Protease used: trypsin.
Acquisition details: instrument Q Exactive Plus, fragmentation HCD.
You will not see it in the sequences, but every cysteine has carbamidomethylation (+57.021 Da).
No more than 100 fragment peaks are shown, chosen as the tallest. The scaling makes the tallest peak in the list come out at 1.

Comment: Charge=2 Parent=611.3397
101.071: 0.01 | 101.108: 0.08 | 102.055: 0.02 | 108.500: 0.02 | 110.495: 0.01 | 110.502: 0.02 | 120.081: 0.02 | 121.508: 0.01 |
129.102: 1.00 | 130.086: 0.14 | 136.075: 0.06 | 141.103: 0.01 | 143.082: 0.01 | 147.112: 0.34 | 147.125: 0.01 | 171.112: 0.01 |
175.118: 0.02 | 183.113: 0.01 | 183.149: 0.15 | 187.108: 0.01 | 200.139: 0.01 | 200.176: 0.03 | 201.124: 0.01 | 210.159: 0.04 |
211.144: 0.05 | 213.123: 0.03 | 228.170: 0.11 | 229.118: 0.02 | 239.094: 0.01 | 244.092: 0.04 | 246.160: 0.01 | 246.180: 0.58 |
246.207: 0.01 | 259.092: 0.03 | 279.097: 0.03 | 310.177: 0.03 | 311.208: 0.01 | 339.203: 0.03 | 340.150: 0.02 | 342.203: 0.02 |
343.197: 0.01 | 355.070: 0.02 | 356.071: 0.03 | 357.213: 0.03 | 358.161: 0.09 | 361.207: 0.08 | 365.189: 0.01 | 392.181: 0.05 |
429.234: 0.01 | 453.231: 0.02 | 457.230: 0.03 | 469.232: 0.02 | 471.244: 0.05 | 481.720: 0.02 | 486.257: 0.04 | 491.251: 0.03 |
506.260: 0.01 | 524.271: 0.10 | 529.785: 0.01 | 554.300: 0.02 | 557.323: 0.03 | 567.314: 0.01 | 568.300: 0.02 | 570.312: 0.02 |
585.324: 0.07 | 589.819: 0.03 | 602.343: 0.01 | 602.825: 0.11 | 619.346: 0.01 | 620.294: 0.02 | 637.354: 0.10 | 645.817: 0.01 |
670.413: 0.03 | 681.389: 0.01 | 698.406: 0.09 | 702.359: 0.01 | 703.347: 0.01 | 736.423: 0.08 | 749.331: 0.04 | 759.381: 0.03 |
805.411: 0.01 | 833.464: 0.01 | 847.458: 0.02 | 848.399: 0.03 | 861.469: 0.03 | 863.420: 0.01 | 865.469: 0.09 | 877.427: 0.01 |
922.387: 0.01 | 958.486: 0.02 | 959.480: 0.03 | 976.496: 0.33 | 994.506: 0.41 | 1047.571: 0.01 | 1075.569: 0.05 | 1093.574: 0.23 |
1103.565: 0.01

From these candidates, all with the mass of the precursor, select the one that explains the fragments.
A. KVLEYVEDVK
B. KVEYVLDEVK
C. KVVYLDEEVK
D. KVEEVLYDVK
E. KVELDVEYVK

D, KVEEVLYDVK.

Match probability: 0.99
Peak assignments: 129.10 y1-H2O, 246.18 y2, 994.51 y8, 147.11 y1, 976.50 b8, 1093.57 y9, 130.09 y1-NH3, 228.17 b2, 602.83 parent-NH3 2+, 637.35 y5, 524.27 y4, 865.47 y7, 358.16 int(VEE), 698.41 b6, 361.21 y3, 736.42 y6, 101.11 a1, 585.32 b5, 136.08 imm(Y), 471.24 int(EEVL), 211.14 b2-NH3, 1075.57 b9, 392.18 int(LYD), 210.16 b2-H2O, 486.26 b4, 357.21 b3, 200.18 a2, 457.23 int(VEEV), 861.47 b7, 279.10 int(YD), 670.41 a6, 310.18 y5-H2O 2+, 259.09 int(EE), 491.25 int(VLYD), 339.20 b3-H2O, 229.12 int(VE), 568.30 b5-NH3, 847.46 y7-H2O, 469.23 b4-NH3, 958.49 b8-H2O, 340.15 int(VEE-H2O), 342.20 int(EVL), 102.06 imm(E), 343.20 y3-H2O, 1047.57 a9, 567.31 b5-H2O, 201.12 int(VE-CO), 619.35 y5-H2O, 506.26 y4-H2O